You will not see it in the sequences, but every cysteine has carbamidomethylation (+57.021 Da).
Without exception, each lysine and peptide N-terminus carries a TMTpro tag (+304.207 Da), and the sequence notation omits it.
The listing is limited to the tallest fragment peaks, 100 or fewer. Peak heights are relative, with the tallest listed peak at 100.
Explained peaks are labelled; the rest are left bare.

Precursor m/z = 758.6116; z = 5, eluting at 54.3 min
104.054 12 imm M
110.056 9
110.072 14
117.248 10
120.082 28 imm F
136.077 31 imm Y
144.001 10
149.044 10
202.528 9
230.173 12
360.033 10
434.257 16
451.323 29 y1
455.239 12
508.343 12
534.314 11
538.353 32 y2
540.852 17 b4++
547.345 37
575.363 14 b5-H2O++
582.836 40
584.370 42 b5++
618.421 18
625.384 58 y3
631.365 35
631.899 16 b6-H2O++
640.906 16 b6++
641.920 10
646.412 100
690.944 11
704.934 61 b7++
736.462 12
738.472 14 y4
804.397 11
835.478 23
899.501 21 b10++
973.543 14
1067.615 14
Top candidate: KETISLQMEEFNTAIYSNDDLLSSK
Conf.: very likely, 90%
Mods: only the fixed ones
Elemental formula: C148[13C]21H273N33[15N]6O55S
Matched intensity: 46%
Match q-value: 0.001
Neutral mass: 3788.022 Da

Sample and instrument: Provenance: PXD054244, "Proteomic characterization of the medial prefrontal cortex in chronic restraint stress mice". The sample is from Mus musculus. Sample details: material: medial prefrontal cortex. The enzyme used for digestion was trypsin. Acquired on Orbitrap Fusion Lumos.